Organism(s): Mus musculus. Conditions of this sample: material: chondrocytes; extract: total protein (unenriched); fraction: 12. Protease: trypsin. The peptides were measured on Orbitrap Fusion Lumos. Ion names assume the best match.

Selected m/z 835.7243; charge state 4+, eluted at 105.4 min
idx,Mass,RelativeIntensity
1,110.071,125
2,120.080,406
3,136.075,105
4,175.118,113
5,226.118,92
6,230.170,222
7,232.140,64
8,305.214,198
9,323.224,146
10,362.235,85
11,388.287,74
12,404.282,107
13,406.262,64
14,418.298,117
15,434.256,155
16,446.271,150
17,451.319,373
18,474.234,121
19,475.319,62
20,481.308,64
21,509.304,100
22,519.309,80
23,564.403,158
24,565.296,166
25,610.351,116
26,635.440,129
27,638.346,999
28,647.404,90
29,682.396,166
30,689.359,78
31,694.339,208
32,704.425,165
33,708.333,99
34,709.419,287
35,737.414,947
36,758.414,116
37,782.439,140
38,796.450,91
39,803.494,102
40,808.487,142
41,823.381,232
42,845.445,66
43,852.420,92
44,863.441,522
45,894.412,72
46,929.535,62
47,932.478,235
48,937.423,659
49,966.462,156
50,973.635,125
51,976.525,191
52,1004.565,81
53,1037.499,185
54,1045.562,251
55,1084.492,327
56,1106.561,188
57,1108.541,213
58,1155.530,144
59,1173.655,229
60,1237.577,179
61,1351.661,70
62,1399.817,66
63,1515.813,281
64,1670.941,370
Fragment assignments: 451.319: y1+, 564.403: y2+, 635.440: y3+, 973.635: y6+, 404.282: b1+, 647.404: b4+, 704.425: b5+, 803.494: b6+, 1004.565: b9+, 929.535: b8-H2O+, 305.214: whole tag
Call: [TMTpro]-VSGVGVSGGVETVGPGGPGTPGGSLPQLALK[TMTpro] 90%
Modified residues: a TMTpro tag on the N-terminus and a TMTpro tag on K31
Formula: C135[13C]14H249N35[15N]4O46
Theoretical neutral mass: 3338.8695 Da
Matched intensity: 13%
Backbone bonds with an ion: 9 of 30
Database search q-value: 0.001
Residues the ladder does not order: S2-V4, S7-G9, V10-L25, P26-L28
Likely also present: [TMTpro]-EMEENFALEAANYQDTIGR, 3+, precursor 835.73. Ions: 175.118: y1+, 232.140: y2+, 446.271: y4+, 565.296: b2+, 689.359: y6+, 694.339: b3+, 823.381: b4+, 852.420: y7+, 937.423: b5+, 966.462: y8+, 1037.499: y9+, 1084.492: b6+, 1108.541: y10+, 1155.530: b7+, 1237.577: y11+